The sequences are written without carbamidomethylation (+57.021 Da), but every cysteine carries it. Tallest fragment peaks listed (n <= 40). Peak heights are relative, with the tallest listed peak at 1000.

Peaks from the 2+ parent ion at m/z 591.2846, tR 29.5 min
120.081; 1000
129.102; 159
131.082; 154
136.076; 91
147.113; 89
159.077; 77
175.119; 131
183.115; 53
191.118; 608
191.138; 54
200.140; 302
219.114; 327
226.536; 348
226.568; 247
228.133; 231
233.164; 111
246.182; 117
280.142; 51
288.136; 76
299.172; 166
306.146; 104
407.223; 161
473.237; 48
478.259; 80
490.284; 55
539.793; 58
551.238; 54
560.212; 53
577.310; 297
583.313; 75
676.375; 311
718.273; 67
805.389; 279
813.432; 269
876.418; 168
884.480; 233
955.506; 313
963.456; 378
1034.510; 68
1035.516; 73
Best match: FASAGCDNLVK, secure
PTMs: only the fixed ones
Monoisotopic mass: 1180.5547 Da
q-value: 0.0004
Precursor neutral mass: 1180.555 Da
Ion assignments:
- 120.081: F immonium
- 129.102: y1-H2O
- 131.082: int AS-CO
- 147.113: y1
- 159.077: int AS
- 191.118: a2
- 200.140: int NL-CO
- 219.114: b2
- 228.133: int NL
- 246.182: y2
- 288.136: b3-H2O
- 306.146: b3
- 805.389: y7
- 876.418: y8
- 963.456: y9

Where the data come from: The analysed material came from Fomitopsis pinicola. The digest was prepared with trypsin. The experiment used Orbitrap Exploris 480 as its mass spectrometer.